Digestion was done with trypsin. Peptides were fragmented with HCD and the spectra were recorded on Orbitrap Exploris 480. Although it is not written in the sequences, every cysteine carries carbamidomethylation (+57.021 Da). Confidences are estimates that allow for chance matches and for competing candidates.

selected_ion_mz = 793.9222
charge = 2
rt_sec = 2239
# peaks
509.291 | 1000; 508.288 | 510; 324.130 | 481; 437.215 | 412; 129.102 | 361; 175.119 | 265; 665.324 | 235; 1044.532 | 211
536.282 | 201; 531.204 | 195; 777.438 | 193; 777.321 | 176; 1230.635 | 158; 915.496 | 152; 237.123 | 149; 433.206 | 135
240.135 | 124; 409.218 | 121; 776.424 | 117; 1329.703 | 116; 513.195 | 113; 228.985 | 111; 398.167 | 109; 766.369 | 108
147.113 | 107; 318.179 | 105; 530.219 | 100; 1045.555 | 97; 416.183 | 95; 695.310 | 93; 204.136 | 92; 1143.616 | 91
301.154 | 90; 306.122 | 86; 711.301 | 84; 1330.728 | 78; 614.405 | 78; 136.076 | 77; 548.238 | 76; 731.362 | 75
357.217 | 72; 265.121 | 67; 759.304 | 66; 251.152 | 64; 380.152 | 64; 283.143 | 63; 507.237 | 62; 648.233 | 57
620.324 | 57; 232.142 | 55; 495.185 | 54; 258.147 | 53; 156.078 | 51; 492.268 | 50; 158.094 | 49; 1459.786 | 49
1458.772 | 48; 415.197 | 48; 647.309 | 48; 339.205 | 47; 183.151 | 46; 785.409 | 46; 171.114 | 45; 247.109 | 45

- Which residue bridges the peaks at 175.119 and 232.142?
  Gap 57.023: glycine (G), residue mass 57.021.

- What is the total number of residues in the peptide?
  The peptide has 15 residues.

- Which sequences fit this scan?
  KEVSVEGQ(deam)DGLLVGR [0.95]

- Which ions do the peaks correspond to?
  - y1-NH3, 158.094
- y1, 175.119
- y2, 232.142
- b2-H2O, 240.135
- b2, 258.147
- b3-H2O, 339.205
- b3, 357.217
- b10-NH3++, 507.237
- y6, 614.405
- b12-NH3++, 620.324
- precursor-NH3++, 785.409
- y9, 915.496
- y10, 1044.532
- y11, 1143.616
- y12, 1230.635
- y13, 1329.703
- y14, 1458.772
- y14 iso1, 1459.786

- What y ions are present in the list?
  y1, y2, y6, y9, y10, y11, y12, y13 and y14.

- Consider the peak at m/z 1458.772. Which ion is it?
  m/z 1458.772 corresponds to y14, i.e. the last 14 residues (EVSVEGQDGLLVGR), charge 1+.